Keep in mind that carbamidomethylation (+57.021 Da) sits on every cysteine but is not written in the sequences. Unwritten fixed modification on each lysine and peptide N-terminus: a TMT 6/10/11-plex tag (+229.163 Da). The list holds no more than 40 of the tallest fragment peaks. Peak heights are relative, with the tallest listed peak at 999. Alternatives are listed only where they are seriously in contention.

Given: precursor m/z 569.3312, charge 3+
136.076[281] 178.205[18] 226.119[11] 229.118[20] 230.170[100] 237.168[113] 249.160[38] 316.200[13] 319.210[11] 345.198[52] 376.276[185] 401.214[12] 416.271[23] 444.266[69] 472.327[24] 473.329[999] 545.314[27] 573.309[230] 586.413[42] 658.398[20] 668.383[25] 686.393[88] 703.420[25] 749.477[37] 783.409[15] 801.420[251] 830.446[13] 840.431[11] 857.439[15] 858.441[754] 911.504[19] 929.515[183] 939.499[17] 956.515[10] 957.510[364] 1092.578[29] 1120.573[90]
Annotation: 473.33 -> y(2), 858.44 -> b(6), 957.51 -> b(7), 136.08 -> imm(Y), 801.42 -> b(5), 573.31 -> b(3), 376.28 -> y(1), 929.52 -> a(7), 237.17 -> y(2) 2+, 230.17 -> tag ion, 1120.57 -> b(8), 686.39 -> b(4), 444.27 -> b(2), 345.20 -> b(1), 586.41 -> y(3), 749.48 -> y(4), 1092.58 -> a(8), 545.31 -> a(3), 668.38 -> b(4)-H2O, 416.27 -> a(2), 229.12 -> int VE, 658.40 -> a(4), 939.50 -> b(7)-H2O, 783.41 -> b(5)-H2O, 830.45 -> a(6), 840.43 -> b(6)-H2O
Peptide matches: {"DVELN(+0.98)GVYIPK": 0.99}
Modifications: deamidation on N5; Elemental formula: C73[13C]8H130N14[15N]2O23; Intensity explained: 95%; Backbone bonds with an ion: 10 of 10; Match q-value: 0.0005; Observed mass: 1704.972 Da; Order not shown by the fragments: none

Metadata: Taxonomy: Mus musculus. Conditions of this sample: run type: fraction series; material: liver; genotype: Hlcs floxed; time: 24 h fasted; tmt mix: eGFP-injected control and iCre-injected Hlcs liver knockout; fraction: 1. Digested with trypsin. These are HCD spectra acquired on Orbitrap Fusion Lumos.